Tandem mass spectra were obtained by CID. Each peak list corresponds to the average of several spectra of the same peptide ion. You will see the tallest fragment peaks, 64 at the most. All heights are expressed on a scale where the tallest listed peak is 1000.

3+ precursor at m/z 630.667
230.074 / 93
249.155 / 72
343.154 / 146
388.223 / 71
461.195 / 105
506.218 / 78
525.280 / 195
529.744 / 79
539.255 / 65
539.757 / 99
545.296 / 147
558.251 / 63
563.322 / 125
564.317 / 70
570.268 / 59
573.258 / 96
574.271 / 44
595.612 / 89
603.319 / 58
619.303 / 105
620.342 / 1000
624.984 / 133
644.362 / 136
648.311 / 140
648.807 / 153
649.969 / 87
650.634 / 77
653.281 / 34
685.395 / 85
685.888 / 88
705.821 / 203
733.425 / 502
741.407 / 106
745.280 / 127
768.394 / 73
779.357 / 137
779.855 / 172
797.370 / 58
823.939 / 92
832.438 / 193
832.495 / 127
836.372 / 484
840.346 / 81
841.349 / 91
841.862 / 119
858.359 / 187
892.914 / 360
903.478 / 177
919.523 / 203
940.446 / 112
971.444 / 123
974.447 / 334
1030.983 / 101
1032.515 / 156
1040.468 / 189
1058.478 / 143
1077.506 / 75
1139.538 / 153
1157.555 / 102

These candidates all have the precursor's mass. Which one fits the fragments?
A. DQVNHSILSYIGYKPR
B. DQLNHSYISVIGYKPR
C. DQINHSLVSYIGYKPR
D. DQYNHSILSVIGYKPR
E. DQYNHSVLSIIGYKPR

Answer: D
Matched b and y ions stand at 6 for A, 11 for B, 5 for C, 13 for D and 7 for E.

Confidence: 0.99
Explained peaks: 563.322 is y4; 620.342 is y5; 733.425 is y6; 832.495 is y7; 919.523 is y8; 685.395 is y12(2+); 823.939 is y14(2+); 745.280 is b6; 858.359 is b7; 971.444 is b8; 1058.478 is b9; 529.744 is b9(2+); 1157.555 is b10; 603.319 is y5-NH3; 840.346 is b7-H2O; 841.349 is b7-NH3; 1040.468 is b9-H2O; 1139.538 is b10-H2O; 570.268 is b10-H2O(2+); 624.984 is parent-NH3(3+); 564.317 is y4 13C; 685.888 is y12(2+) 13C